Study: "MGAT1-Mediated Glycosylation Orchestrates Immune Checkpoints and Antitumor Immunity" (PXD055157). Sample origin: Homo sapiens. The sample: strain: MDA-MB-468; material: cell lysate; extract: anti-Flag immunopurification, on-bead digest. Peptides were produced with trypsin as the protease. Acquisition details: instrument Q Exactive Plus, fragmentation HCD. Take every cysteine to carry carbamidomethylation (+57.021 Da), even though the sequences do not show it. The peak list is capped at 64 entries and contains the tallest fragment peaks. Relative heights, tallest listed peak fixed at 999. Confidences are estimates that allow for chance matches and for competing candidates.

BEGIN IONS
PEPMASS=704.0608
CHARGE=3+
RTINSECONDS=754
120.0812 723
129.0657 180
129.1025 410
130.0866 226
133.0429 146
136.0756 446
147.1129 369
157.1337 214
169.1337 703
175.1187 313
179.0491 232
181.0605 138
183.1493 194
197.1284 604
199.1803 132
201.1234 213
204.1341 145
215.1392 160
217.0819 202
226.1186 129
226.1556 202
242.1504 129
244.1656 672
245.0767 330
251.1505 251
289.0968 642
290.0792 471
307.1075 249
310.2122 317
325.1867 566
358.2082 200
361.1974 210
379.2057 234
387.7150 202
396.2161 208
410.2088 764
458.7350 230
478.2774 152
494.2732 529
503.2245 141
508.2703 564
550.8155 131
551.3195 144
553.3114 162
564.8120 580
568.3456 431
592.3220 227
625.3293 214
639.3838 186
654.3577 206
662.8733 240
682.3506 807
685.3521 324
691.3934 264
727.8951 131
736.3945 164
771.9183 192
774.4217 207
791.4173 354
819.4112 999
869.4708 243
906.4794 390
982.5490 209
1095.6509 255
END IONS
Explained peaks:
| m/z | ion |
|---|---|
| 147.1129 | y1 +K |
| 244.1656 | y2 +P |
| 358.2082 | y3 +N |
| 568.3456 | y5 +PL |
| 639.3838 | y6 +A |
| 869.4708 | y8 +TE |
| 982.5490 | y9 +L |
| 1095.6509 | y10 +L |
| 553.3114 | b5 |
| 682.3506 | b6 +E |
| 819.4112 | b7 +H |
| 410.2088 | b7++ |
| 458.7350 | b8++ +P |
| 508.2703 | b9++ +V |
| 564.8120 | b10++ +L |
| 736.3945 | b13++ +LTE |
| 771.9183 | b14++ +A |
| 129.1025 | y1-H2O |
| 130.0866 | y1-NH3 |
| 226.1556 | y2-H2O |
| 551.3195 | y5-NH3 |
| 662.8733 | b12-H2O++ |
| 654.3577 | a6 |
| 791.4173 | a7 |
| 310.2122 | PVL internal |
| 325.1867 | PLN internal |
Assignment: RVAPEEHPVLLTEAPLNPK
Assignment confidence: 99%
Modifications: none
Monoisotopic mass: 2109.1582 Da
Precursor mass error: +1.1 ppm
Explained intensity: 48%
Bonds covered: 12 of 18
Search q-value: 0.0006
Measured neutral mass: 2109.161 Da
Specificity: one end was not made by the enzyme
Order taken from the database: R1-E5, T12-E13, P15-L16